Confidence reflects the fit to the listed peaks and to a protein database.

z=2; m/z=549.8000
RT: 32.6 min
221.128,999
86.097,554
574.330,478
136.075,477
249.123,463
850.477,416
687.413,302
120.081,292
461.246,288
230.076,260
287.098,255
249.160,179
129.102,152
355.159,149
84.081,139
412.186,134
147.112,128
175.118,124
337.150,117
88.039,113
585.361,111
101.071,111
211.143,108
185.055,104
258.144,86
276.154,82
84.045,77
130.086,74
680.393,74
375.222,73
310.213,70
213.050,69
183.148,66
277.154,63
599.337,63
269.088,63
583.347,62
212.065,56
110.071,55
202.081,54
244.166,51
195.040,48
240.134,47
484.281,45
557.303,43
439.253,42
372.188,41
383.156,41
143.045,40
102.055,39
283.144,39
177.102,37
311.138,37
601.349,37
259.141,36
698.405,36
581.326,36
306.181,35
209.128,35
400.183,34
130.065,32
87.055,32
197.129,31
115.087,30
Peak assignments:
a2: 221.13
imm. L/I: 86.10
y5: 574.33
imm. Y: 136.08
b2: 249.12
y7: 850.48
y6: 687.41
imm. F: 120.08
y4: 461.25
YI-CO internal: 249.16
b3: 412.19
y1: 175.12
imm. Q: 101.07
imm. Q-NH3: 84.05
YI internal: 277.15
y5-NH3: 557.30
FY-CO internal: 283.14
FY internal: 311.14
y2-NH3: 259.14
First choice: TFYIIGQTR - secure, 99%
Modified residues: none
Chemical formula: C51H79N13O14
Theoretical neutral mass: 1097.5869 Da
Explained intensity: 60%
Backbone bonds with an ion: 5 of 8
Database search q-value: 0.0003
Organism: Saccharomyces cerevisiae
Residues the ladder does not order: T1-F2, G6-T8

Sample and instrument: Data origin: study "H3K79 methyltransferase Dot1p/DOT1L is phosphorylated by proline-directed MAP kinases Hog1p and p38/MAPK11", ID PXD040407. The sample comes from Saccharomyces cerevisiae. The study maps sites on the H3K79 methyltransferase Dot1p that are phosphorylated by the MAP kinase Hog1p, using in vitro kinase assays with dead-kinase controls (Hog1p-K52R, Hog1p-D144A) to rule out co-purified kinases. This entry holds one run: Dot1p purified from a yeast hog1 slt2 double-knockout strain. Sample conditions: material: purified Dot1p protein (gel band). Enzyme: trypsin. What were the spectra measured on? Q Exactive HF.